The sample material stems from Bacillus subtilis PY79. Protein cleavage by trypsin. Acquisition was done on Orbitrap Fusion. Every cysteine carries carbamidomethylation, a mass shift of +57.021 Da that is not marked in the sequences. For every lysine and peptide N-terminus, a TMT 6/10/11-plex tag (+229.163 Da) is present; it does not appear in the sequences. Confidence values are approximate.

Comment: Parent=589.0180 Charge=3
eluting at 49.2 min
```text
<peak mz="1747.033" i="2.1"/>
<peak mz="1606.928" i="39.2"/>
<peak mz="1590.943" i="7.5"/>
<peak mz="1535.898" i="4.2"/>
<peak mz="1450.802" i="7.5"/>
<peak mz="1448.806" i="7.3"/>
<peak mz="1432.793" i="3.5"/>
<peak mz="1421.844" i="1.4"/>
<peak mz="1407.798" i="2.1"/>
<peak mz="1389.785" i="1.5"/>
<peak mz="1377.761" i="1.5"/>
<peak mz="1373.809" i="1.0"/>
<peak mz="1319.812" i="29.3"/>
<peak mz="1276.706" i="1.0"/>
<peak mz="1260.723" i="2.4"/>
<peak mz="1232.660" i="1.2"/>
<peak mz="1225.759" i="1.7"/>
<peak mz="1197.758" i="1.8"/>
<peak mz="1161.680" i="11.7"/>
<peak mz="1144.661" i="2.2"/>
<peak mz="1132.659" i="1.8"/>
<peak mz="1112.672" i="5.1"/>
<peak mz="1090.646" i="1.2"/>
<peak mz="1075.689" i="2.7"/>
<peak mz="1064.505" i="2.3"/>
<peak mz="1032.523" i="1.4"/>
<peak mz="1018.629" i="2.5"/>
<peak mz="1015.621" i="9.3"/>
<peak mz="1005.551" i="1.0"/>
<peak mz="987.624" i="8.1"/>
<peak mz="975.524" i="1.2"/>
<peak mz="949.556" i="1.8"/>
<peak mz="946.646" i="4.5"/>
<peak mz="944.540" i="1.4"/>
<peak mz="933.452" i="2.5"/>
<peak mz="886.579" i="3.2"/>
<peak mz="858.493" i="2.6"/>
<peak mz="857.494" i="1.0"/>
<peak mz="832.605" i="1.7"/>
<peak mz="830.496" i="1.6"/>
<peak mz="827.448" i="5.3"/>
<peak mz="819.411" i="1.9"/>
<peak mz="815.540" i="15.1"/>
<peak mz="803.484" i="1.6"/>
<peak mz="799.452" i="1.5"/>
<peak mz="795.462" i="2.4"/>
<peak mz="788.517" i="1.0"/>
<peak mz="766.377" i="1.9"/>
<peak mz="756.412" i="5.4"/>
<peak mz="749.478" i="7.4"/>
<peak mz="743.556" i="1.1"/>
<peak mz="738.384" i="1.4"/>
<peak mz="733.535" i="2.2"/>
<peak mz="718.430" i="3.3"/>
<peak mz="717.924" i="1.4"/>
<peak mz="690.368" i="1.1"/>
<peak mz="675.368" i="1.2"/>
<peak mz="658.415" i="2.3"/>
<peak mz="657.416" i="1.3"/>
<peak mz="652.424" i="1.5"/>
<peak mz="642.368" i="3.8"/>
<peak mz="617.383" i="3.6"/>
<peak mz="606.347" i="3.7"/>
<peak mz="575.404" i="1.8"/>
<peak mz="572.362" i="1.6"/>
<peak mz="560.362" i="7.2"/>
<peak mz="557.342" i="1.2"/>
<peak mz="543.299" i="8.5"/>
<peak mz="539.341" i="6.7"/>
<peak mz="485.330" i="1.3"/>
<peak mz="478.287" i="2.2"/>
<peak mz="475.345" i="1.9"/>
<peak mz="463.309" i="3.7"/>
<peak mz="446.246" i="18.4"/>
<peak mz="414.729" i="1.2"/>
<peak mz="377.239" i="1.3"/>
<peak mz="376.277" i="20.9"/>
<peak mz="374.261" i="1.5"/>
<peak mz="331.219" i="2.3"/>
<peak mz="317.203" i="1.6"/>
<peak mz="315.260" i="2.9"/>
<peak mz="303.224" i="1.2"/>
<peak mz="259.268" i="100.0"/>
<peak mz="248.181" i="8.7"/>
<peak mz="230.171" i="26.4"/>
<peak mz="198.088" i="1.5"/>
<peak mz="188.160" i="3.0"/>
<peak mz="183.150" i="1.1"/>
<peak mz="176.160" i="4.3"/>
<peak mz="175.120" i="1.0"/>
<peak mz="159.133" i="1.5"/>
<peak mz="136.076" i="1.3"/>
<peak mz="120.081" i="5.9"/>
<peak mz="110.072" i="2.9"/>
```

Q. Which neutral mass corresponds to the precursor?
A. 1764.032 Da, from (m/z − 1.00728) × 3.

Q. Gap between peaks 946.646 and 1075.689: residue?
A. Here the gap is 129.043, a match for glutamate (E) with its residue mass of 129.043.

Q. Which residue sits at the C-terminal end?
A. The residue is lysine (K).

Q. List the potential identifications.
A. TDPFENVKK 99%

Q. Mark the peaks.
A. 120.081 (immonium F), 230.171 (cleaved tag), 303.224 (a1), 331.219 (b1), 376.277 (y1), 446.246 (b2), 543.299 (b3), 690.368 (b4), 717.924 (y8^2), 733.535 (y2), 819.411 (b5), 832.605 (y3), 933.452 (b6), 944.540 (int(PFENVK)), 946.646 (y4), 1032.523 (b7), 1075.689 (y5), 1319.812 (y7), 1389.785 (b8)
Likely interfering peptide: SPEVNAFATGPSK (3+, m/z 588.33): 463.309 (y2), 560.362 (y3), 617.383 (y4), 642.368 (b4), 718.430 (y5), 756.412 (b5), 827.448 (b6)